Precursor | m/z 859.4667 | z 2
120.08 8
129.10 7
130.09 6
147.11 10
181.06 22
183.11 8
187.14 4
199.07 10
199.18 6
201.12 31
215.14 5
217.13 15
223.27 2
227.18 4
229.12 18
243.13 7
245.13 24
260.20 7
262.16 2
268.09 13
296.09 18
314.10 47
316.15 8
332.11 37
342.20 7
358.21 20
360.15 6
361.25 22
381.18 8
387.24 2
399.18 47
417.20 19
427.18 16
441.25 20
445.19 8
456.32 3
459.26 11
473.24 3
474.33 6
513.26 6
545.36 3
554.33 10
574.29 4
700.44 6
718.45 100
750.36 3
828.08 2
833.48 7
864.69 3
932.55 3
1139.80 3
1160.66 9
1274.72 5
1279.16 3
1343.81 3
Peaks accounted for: 120.08 [imm. F], 129.10 [y1-H2O+], 130.09 [y1-NH3+], 147.11 [y1+], 187.14 [internal-LT-CO], 199.07 [b2-H2O+], 199.18 [internal-II-CO], 201.12 [internal-DI-CO], 215.14 [internal-LT], 217.13 [internal-PF-CO], 227.18 [internal-II], 229.12 [internal-DI], 245.13 [internal-PF], 260.20 [y2+], 314.10 [b3-H2O+], 316.15 [internal-SDI], 332.11 [b3+], 342.20 [internal-DII], 358.21 [internal-PFL], 360.15 [internal-DPF], 361.25 [y3+], 417.20 [a4+], 427.18 [b4-H2O+], 445.19 [b4+], 456.32 [y4-H2O+], 459.26 [internal-PFLT], 473.24 [internal-DPFL], 474.33 [y4+], 700.44 [y6-H2O+], 718.45 [y6+], 833.48 [y7+], 932.55 [y8+], 1160.66 [y10+]
Potential peptides:
  ESDIIDIVDPFLTLK [99%]
Chemical formula: C79H128N16O26
Monoisotopic mass: 1716.9186 Da
Share of listed intensity explained: 72%
Cleavages seen: 10 of 14
Protein match: Type III pantothenate kinase (coaX, A0A0B6ADK2)
Position in protein: 230-244
Protein's organism: Priestia megaterium
Precursor neutral mass: 1716.919 Da
Order not shown by the fragments: E1-D3, D6-I7, P10-F11

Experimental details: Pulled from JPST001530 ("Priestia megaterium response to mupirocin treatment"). Sample source (organism): Priestia megaterium NBRC 15308 = ATCC 14581. Sample details: strain: NBRC 15308 (ATCC 14581). The sample was digested using trypsin. Tandem mass spectra were obtained on Q Exactive.